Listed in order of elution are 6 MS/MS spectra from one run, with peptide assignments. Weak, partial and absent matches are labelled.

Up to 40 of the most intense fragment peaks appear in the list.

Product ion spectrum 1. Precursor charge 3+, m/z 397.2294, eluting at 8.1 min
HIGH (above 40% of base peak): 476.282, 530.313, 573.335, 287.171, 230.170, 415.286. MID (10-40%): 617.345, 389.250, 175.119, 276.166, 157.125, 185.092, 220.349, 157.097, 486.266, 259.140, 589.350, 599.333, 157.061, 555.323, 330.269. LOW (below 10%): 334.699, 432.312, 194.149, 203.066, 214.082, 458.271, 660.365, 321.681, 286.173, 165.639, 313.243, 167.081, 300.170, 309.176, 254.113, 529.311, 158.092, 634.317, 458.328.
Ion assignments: {"175.119": "y1 +R", "276.166": "y2 +T", "389.250": "y3 +I", "476.282": "y4 +S", "573.335": "y5 +P", "287.171": "y5++", "660.365": "y6 +S", "415.286": "b2 +K(tmt)G", "530.313": "b3 +D", "617.345": "b4 +S", "309.176": "b4++", "158.092": "y1-NH3", "259.140": "y2-NH3", "458.271": "y4-H2O", "555.323": "y5-H2O", "321.681": "y6-H2O++", "599.333": "b4-H2O", "300.170": "b4-H2O++", "330.269": "a1", "589.350": "a4", "157.097": "int(SP-CO)", "167.081": "int(SP-H2O)", "185.092": "int(SP)", "203.066": "int(DS)", "230.170": "whole tag"}
Peptide call: K(tmt)GDSPSITR
P(correct): 98%
Elemental formula: C47[13C]4H89N14[15N]O17
Precursor neutral mass: 1188.666 Da

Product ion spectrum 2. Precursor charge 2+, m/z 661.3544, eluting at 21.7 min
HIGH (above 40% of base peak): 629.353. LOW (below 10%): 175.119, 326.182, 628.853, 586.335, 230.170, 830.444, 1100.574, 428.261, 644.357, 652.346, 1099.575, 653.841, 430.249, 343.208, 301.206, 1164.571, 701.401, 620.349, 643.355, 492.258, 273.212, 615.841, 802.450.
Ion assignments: {"175.119": "y1 +R", "492.258": "y4 +M(ox)GI", "301.206": "b1 +(tmt)-A", "430.249": "b2 +E", "701.401": "b5 +GTL", "830.444": "b6 +E", "428.261": "y4-CH4SO", "273.212": "a1", "802.450": "a6", "629.353": "prec-CH4SO++", "652.346": "prec-H2O++", "230.170": "whole tag"}
Peptide call: (tmt)-AEGTLEM(ox)GIR
P(correct): 85%
Other possibilities: none of these (prob. 15%)
Elemental formula: C52[13C]4H97N14[15N]O19S
Precursor neutral mass: 1320.694 Da

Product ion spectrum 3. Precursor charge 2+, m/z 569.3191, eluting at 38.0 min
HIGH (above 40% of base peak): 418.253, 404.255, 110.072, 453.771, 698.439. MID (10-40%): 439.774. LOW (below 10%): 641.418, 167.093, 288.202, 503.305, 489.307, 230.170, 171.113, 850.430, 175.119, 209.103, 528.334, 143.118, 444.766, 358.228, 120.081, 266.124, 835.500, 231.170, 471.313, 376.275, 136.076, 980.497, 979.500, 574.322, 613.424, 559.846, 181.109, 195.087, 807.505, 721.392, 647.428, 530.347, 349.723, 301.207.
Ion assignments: {"175.119": "y1 +R", "288.202": "y2 +I", "301.207": "b1 +(tmt)-A", "574.322": "b3 +IC(cam)", "721.392": "b4 +F", "850.430": "b5 +E", "120.081": "immonium F", "230.170": "whole tag"}
Peptide call: (tmt)-AIC(cam)FEIR
P(correct): 65%
Other possibilities: none of these (prob. 35%)
Precursor neutral mass: 1136.624 Da

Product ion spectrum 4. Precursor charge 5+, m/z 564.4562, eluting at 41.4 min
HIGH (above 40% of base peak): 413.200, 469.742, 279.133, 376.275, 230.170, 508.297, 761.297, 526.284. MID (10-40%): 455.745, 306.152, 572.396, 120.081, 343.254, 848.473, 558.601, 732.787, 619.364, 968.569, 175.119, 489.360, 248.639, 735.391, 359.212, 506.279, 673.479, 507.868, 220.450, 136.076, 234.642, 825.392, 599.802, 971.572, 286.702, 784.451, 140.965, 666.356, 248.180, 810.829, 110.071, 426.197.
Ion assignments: {"175.119": "y1 +R", "732.787": "y14++", "761.297": "y15++ +G", "810.829": "y16++ +V", "359.212": "b1 +(tmt)-E", "248.639": "b2++ +H", "306.152": "b3++ +D", "825.392": "b5 +VD", "413.200": "b5++", "469.742": "b6++ +I", "526.284": "b7++ +L", "599.802": "b8++ +M(ox)", "110.071": "immonium H", "120.081": "immonium F", "230.170": "whole tag"}
Peptide call: (tmt)-EHDVDILM(ox)VGGGMGNC(cam)GAAFETVR, carrying a calcium ion in place of two protons (+37.947 Da) at an undetermined site
P(correct): 40%
Other possibilities: none of these (prob. 60%)
Precursor neutral mass: 2817.245 Da

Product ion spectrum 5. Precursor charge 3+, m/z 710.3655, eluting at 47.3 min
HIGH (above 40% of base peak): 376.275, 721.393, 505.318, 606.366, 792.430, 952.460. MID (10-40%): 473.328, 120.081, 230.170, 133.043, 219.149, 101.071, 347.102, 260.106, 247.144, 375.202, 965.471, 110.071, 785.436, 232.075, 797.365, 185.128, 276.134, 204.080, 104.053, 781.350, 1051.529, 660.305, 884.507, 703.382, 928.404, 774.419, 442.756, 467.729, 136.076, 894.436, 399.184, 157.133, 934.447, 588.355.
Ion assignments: {"660.305": "y6", "797.365": "y7 +H", "399.184": "y7++", "928.404": "y8 +M", "785.436": "b5", "884.507": "b6 +V", "101.071": "immonium Q", "104.053": "immonium M", "110.071": "immonium H", "230.170": "whole tag"}
Peptide call: (tmt)-QLADQVMAIMHANDNAR at M+2
P(correct): 70%
Other possibilities: none of these (prob. 30%)
Precursor neutral mass: 2128.075 Da (M+2 peak)

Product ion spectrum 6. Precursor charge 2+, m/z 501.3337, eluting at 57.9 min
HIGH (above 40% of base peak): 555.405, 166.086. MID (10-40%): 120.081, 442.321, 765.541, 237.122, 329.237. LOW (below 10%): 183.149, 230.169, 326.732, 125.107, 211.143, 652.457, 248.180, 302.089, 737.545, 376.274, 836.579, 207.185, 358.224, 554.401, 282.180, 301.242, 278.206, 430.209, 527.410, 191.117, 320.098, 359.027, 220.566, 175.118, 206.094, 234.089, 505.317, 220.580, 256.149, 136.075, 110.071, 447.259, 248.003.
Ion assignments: {"166.086": "y1 +F", "237.122": "y2 +A", "447.259": "y4 +PL", "329.237": "b1 +(tmt)-V", "442.321": "b2 +L", "555.405": "b3 +L", "652.457": "b4 +P", "765.541": "b5 +L", "836.579": "b6 +A", "301.242": "a1", "527.410": "a3", "737.545": "a5", "183.149": "int(LP-CO)", "211.143": "int(LP)", "282.180": "int(PLA)", "120.081": "immonium F", "230.169": "whole tag"}
Peptide call: (tmt)-VLLPLAF
P(correct): 99%
Elemental formula: C48[13C]4H85N8[15N]O10
Precursor neutral mass: 1000.653 Da

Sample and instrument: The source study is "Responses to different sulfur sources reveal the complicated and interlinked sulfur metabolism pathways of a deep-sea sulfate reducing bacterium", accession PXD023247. Material from Oceanidesulfovibrio marinus was analysed. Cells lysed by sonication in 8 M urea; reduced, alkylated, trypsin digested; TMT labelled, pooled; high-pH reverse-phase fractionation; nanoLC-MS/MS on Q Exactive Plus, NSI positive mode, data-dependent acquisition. Sample conditions: run type: fraction series; strain: CS1; material: cells. Digestion protease: trypsin. For these measurements the instrument was Q Exactive Plus and fragmentation was done by HCD.